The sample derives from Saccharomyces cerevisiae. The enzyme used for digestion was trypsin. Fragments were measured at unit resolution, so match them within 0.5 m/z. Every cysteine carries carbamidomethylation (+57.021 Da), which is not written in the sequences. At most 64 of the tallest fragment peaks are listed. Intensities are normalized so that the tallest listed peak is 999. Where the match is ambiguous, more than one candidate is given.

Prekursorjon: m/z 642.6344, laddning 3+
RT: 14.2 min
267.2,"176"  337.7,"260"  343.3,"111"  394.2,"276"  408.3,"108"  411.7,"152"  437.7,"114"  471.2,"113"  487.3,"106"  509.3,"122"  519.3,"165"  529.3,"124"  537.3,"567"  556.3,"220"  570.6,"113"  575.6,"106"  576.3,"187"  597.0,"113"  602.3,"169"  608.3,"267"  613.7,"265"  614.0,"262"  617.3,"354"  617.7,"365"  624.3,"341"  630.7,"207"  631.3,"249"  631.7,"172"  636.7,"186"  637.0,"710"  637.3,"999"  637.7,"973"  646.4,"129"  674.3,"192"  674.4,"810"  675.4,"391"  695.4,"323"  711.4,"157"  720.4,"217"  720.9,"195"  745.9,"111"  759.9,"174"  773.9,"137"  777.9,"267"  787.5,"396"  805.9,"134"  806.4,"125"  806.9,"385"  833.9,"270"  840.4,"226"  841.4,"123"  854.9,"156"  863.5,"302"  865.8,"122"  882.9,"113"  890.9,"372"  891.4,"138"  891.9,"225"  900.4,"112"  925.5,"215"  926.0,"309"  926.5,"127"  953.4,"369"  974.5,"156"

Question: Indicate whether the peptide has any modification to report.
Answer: Nope.

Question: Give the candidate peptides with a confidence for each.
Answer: SNNGNHESLWIHEFNK
P(correct): 99%
Other contenders: none

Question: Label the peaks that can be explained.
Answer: 408.3: y3 +FNK; 537.3: y4 +E; 674.4: y5 +H; 337.7: y5^2+; 787.5: y6 +I; 394.2: y6^2+; 720.4: y11^2+; 805.9: y13^2+ +GN; 624.3: b6; 840.4: b8 +ES; 953.4: b9 +L; 695.4: b12^2+ +WIH; 759.9: b13^2+ +E; 519.3: y4-H2O; 411.7: b8-H2O^2+; 487.3: b5 or y7^2+; 637.0: parent-H2O^3+; 675.4: y5 iso1; 841.4: b8 iso1

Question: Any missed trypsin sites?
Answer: None were missed.

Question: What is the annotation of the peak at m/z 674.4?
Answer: Identity of m/z 674.4: y5 - the last 5 residues (HEFNK), charge 1+.

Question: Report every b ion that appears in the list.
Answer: b6, b8, b9, b12 and b13.

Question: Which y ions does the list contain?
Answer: y3, y4, y5, y6, y11 and y13.